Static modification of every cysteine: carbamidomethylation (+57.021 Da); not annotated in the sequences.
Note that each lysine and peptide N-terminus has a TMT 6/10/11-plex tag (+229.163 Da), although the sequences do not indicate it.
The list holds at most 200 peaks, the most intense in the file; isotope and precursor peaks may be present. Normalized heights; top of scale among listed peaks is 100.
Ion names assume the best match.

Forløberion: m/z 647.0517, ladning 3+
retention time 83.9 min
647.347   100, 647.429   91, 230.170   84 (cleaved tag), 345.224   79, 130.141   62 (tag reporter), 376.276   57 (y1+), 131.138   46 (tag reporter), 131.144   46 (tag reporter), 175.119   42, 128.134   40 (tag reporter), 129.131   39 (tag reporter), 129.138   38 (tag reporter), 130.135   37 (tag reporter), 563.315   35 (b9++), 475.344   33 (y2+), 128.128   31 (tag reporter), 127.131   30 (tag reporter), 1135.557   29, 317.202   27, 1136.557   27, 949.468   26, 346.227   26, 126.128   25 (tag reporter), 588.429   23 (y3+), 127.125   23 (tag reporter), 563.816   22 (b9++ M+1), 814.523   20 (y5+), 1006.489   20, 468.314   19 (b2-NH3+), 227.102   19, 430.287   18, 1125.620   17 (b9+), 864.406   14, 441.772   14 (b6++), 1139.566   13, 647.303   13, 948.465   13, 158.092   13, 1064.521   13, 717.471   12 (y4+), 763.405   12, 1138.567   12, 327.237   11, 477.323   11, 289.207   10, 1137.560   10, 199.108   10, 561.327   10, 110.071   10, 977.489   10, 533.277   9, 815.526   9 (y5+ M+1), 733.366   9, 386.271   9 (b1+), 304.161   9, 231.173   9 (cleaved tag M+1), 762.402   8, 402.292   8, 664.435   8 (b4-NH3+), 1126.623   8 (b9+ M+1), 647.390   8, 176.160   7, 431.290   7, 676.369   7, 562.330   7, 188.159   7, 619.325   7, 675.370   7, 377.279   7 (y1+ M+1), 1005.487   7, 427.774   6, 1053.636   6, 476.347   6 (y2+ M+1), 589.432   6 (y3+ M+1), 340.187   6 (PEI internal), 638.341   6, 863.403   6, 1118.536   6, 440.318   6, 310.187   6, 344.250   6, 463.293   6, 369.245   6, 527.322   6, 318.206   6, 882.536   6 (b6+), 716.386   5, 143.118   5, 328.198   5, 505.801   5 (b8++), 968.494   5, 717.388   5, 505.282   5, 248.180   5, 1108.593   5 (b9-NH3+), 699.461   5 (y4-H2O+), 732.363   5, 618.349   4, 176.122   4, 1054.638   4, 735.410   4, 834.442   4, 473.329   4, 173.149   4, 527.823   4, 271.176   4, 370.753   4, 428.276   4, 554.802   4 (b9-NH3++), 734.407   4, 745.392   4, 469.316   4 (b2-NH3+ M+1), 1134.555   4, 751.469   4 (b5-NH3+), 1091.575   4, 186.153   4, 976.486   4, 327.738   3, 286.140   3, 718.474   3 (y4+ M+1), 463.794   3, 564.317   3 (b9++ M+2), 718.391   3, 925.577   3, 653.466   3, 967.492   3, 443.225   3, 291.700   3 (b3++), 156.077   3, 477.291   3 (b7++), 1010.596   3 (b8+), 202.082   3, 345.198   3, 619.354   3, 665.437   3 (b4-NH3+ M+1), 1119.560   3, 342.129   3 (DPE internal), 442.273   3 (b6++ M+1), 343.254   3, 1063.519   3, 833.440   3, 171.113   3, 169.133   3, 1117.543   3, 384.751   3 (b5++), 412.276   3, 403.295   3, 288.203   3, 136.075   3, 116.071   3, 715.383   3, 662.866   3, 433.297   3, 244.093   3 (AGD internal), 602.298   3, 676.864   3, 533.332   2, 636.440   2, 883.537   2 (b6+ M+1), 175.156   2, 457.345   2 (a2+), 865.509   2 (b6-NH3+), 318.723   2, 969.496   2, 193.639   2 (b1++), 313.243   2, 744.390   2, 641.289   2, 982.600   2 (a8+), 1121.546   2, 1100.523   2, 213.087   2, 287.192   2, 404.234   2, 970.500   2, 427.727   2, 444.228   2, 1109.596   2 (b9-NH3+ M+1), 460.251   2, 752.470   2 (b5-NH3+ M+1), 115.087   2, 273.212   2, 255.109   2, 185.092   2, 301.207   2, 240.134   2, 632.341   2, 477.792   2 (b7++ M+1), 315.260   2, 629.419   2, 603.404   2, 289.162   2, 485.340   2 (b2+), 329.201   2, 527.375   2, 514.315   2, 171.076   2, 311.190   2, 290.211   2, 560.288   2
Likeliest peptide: RVPVSNAGDPEIVK
Confidence in the match: 99%
Competing matches: none
Modified residues: only the fixed ones
Calculated mass: 1938.1304 Da
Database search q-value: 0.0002

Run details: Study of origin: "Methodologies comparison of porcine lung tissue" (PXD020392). Material from Sus scrofa domesticus was analysed. Experimental condition: material: lung tissue; tmt mix: control and hydrogen sulfide inhalation lung samples; fraction: fraction 4. Enzymatic digestion was performed using trypsin. Spectra were recorded on Orbitrap Fusion Lumos using HCD fragmentation.